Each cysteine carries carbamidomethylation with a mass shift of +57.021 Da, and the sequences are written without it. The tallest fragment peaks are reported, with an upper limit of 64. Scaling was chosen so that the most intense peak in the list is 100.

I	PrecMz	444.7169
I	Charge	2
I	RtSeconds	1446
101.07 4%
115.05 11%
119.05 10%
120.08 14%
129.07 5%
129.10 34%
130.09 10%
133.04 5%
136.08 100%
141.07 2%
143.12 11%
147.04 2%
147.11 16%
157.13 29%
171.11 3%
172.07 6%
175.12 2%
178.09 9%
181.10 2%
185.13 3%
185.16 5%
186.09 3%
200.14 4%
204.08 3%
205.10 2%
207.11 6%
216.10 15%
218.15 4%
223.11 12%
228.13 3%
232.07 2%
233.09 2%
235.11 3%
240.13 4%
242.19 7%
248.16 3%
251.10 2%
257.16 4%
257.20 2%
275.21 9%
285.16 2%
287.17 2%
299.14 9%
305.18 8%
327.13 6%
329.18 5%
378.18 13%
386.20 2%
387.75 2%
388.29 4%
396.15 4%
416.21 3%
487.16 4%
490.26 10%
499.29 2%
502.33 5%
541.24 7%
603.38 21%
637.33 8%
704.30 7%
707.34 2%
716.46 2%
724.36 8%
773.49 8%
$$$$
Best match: ALYYCAK (probable)
Formula: C41H61N9O11S | Calculated mass: 887.4211 Da | Error: -2.1 ppm | Intensity explained: 46% | Backbone bonds with an ion: 5 of 6 | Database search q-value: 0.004 | Measured neutral mass: 887.419 Da | Cleavage: one end was not made by the enzyme
Fragment annotation: y1 147.11 | y2 218.15 | y3 378.18 | y4 541.24 | y5 704.30 | b2 185.13 | y1-18 129.10 | y1-17 130.09 | y2-18 200.14 | a2 157.13 | int YYC 487.16 | immonium C(cam) 133.04 | immonium Y 136.08

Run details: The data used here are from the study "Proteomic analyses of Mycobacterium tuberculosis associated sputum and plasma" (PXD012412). Organisms in this study: Mycobacterium tuberculosis and Homo sapiens. Sample conditions: extract: FASP tryptic digest. Digestion enzyme: trypsin. Instrument used: Q Exactive. Fragmentation used: HCD.